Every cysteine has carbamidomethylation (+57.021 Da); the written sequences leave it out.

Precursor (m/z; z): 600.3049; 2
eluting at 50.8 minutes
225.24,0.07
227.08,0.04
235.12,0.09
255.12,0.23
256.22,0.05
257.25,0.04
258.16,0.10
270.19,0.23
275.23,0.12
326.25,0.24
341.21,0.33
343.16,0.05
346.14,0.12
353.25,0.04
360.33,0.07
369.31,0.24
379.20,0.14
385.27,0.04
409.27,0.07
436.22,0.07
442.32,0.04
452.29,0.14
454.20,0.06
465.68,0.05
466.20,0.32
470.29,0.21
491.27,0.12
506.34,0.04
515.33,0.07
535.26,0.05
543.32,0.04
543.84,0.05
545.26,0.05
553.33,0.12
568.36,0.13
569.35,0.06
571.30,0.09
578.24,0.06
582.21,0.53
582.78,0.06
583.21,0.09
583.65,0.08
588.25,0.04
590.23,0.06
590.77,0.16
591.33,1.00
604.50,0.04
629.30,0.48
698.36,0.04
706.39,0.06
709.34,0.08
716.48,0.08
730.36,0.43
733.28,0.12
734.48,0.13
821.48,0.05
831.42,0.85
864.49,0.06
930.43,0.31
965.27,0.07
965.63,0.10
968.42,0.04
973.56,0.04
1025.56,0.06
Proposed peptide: LGVVTTYSGM(+15.99)R
Chance of being right: 99%
Other contenders: none found
Modifications: oxidation on M10; Formula: C51H86N14O17S; Calculated monoisotopic mass: 1198.6016 Da; Precursor mass error: -5.3 ppm; Intensity explained: 59%; Bonds covered: 9 of 10; Protein match: Uncharacterized protein (AB1Y20_013992, A0AB34IHB8); Position in protein: 125-135; Taxon: Prymnesium parvum; Peptide ends: one end was not made by the enzyme
Explained peaks: y3 (379.20) | y4 (466.20) | y5 (629.30) | y6 (730.36) | y7 (831.42) | y8 (930.43) | y9++ (515.33) | y10++ (543.84) | b3 (270.19) | b4 (369.31) | b5 (470.29) | b6 (571.30) | b7 (734.48) | b8 (821.48) | b10 (1025.56) | b5-H2O (452.29) | b6-H2O (553.33) | b7-H2O (716.48) | a4 (341.21) | a5 (442.32) | a7 (706.39) | precursor-H2O++ (591.33)

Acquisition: The sample originates from Prymnesium parvum. Conditions of this sample: strain: 12B1; material: lyophilized cell pellet; extract: tryptic peptides (urea/SDS lysate). The peptides result from digestion with trypsin. The spectra come from Orbitrap Fusion, and fragmentation was by CID. Fragment masses are of low resolution, good to about 0.5 m/z.